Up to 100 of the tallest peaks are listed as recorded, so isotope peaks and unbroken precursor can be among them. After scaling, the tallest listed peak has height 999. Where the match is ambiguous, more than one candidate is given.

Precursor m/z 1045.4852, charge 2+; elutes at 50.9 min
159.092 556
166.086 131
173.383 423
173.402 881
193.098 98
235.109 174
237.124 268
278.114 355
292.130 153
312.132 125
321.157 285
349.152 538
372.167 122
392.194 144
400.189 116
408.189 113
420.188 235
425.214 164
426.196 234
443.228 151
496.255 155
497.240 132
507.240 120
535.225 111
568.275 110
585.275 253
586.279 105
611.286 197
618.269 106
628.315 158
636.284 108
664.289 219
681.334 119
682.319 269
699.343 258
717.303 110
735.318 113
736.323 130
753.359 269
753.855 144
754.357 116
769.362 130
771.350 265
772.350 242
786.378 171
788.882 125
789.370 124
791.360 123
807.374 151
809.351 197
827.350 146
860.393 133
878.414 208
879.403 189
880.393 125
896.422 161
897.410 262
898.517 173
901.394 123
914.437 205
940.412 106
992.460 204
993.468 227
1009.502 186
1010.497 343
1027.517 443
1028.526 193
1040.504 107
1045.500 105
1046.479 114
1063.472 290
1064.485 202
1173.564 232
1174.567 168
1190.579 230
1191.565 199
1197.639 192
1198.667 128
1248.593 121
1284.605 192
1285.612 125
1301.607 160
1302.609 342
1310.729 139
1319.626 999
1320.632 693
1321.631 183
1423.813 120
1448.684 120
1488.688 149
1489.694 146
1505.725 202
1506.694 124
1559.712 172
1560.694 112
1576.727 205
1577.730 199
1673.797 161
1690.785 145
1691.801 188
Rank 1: ANGSIANASGALYEWAGGYAF
Reliability: secure
Lower-ranked matches: -
Mods: none
Calculated mass: 2088.9541 Da
Precursor error: +0.8 ppm
Intensity explained: 60%
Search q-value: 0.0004
Protein match: Uncharacterized protein (FEAC_09450, A0A0D8FVC6)
Termini: one end was not made by the enzyme
Peak identities: immonium W (159.09); y1 (166.09); int(YA) (235.11); y2 (237.12); int(GGY) (278.11); int(GYA) (292.13); b4-H2O (312.13); int(AGGY) (349.15); int(WAGG) (372.17); y3 (400.19); b5-H2O (425.21); b5-NH3 (426.20); b5 (443.23); b6-H2O (496.26); b6-NH3 (497.24); y6 (585.28); y6 isotope (586.28); b7-NH3 (611.29); b7 (628.32); b8-H2O (681.33); b8-NH3 (682.32); b8 (699.34); b9-NH3 (769.36); y7 (771.35); y7 isotope (772.35); b9 (786.38); b11-H2O (896.42); b11-NH3 (897.41); b11 (914.44); b12-H2O (1009.50); b12-NH3 (1010.50); b12 (1027.52); b12 isotope (1028.53); y9 (1063.47); b13-NH3 (1173.56); b13-NH3 isotope (1174.57); b13 (1190.58); b14-H2O (1301.61); b14-NH3 (1302.61); b14 (1319.63); b14 isotope (1320.63); b14 2nd isotope (1321.63); b15-NH3 (1488.69); b15-NH3 isotope (1489.69); b15 (1505.73); b16-NH3 (1559.71); b16 (1576.73); b16 isotope (1577.73); b18-NH3 (1673.80); b18 (1690.79); b18 isotope (1691.80)

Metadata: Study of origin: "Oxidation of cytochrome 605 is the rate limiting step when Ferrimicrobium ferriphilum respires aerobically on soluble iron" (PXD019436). In terms of species, the sample is from Ferrimicrobium acidiphilum DSM 19497. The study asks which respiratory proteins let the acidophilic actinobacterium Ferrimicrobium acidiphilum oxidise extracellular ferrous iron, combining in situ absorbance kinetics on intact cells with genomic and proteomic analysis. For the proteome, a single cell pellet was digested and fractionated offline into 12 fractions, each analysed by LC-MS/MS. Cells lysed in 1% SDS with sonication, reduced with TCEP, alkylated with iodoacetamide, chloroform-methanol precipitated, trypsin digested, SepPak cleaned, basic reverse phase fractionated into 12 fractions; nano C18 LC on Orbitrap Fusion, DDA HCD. Digestion: trypsin. Mass spectrometer: Orbitrap Fusion. Fragmentation method: HCD.